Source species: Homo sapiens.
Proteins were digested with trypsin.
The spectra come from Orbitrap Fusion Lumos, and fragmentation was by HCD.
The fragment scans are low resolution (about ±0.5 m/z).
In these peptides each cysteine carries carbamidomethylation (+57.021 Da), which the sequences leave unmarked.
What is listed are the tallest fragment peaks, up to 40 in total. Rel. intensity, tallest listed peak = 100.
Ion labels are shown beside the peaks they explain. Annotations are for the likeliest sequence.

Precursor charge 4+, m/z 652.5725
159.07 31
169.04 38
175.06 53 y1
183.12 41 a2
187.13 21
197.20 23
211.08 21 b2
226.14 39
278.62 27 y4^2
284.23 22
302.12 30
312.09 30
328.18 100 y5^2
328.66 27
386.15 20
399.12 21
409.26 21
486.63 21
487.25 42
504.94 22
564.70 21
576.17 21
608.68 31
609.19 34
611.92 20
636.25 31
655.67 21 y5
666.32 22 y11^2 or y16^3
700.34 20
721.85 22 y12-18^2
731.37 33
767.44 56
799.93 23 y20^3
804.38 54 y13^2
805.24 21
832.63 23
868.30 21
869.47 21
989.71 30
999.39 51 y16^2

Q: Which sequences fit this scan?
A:
#1 LPVDSVFNKFEDEDSDDVPRKR (very strong)

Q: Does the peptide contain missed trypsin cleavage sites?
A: 3 left uncut: after K9, R20 and K21.

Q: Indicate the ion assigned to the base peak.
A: The peak at m/z 328.18 is assigned to y5^2, which represents the last 5 residues (VPRKR), charge 2+.

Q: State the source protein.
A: RNA-binding protein 25 (RBM25, P49756), residues 689 to 710.

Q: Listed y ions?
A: y1, y4, y5, y13, y16 and y20.